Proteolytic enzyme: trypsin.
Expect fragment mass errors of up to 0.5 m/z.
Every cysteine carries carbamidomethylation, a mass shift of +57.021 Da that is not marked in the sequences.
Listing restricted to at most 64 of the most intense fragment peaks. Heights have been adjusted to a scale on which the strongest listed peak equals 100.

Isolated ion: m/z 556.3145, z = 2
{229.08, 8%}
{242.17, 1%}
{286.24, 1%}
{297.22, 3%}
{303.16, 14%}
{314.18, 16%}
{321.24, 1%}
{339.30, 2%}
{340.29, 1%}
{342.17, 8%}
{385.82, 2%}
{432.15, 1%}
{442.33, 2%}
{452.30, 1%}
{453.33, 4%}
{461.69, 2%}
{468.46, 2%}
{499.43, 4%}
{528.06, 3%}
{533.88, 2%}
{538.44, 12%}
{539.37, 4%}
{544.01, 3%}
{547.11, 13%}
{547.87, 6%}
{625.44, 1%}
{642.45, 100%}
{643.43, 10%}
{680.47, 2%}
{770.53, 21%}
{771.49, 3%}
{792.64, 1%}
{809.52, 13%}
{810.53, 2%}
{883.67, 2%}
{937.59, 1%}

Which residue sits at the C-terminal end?
Arginine, R.

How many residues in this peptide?
Length: 10 residues.

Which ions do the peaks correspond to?
303.16 y2 +QR | 642.45 y5 +PLE | 770.53 y6 +K | 385.82 y6²⁺ | 499.43 y8²⁺ +NL | 528.06 y9²⁺ +G | 229.08 b3 +GGN | 342.17 b4 +L | 680.47 b7 +KPL | 809.52 b8 +E | 937.59 b9 +Q | 453.33 b5-NH3 | 314.18 a4 | 547.11 precursor-H2O²⁺ | 643.43 y5 iso1 | 771.49 y6 iso1 | 810.53 b8 iso1

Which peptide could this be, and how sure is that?
* GGNLKPLEQR	confident

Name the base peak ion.
m/z 642.45 = y5; the last 5 residues (PLEQR), charge 1+.

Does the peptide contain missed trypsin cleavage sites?
Zero.

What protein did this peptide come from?
Glutamyl endopeptidase (sspA, P0C1U8), residues 55 to 64; the same sequence is also encoded elsewhere (other genes: 6).

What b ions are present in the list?
b3, b4, b7, b8 and b9.